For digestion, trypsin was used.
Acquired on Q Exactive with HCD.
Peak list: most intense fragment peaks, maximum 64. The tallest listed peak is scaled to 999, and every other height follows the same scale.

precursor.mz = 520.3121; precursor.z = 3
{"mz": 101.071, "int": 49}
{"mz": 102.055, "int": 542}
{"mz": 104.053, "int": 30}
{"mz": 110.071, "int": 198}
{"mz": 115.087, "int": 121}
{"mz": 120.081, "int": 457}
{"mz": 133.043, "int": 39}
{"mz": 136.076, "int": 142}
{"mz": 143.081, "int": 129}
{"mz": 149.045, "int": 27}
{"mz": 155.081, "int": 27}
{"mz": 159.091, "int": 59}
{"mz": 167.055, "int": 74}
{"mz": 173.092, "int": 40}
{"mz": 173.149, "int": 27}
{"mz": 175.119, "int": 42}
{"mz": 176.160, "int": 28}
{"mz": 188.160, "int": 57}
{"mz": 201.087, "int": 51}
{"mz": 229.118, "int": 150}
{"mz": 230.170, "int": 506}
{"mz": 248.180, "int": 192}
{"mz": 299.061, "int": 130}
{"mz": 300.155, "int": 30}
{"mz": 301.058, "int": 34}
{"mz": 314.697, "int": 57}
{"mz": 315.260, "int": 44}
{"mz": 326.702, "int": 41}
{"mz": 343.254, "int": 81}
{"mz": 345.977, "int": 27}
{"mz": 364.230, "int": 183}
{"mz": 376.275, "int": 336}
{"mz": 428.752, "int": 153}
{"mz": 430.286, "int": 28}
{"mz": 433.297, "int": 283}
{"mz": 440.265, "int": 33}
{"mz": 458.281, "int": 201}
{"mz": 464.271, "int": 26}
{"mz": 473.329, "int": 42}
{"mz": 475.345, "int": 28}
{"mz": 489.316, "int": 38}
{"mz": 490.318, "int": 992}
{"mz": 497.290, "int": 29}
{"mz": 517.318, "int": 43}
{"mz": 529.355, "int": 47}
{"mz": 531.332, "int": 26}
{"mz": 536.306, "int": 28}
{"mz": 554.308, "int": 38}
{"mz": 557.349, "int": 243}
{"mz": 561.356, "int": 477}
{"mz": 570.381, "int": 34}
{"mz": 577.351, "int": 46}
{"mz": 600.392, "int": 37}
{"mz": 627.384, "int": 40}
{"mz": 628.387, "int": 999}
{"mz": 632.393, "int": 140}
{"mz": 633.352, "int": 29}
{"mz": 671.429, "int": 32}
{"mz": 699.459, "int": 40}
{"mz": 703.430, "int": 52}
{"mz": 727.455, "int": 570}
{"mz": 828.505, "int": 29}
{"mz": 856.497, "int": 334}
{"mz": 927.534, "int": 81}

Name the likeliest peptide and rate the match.
(+229.16)-IDVAVEAAAGGK(+229.16) 0.99

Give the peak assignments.
y1 376.275
y2 433.297
y3 490.318
y4 561.356
y5 632.393
y6 703.430
b1 343.254
b2 458.281
b3 557.349
b4 628.387
b5 727.455
b6 856.497
b7 927.534
a1 315.260
a2 430.286
a3 529.355
a4 600.392
a5 699.459
a6 828.505
int AA-CO 115.087
int AA 143.081
int EA-CO 173.092
int EA 201.087
int VE 229.118
int AVE 300.155
imm. E 102.055
intact tag 230.170

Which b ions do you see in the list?
b1, b2, b3, b4, b5, b6 and b7.

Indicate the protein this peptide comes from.
Dihydrolipoyl dehydrogenase (DLD, I3JXE5), residues 288 to 299.

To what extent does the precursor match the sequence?
Theoretical m/z = 520.3117, thus error = +0.8 ppm.

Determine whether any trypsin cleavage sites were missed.
Missed cleavages: none.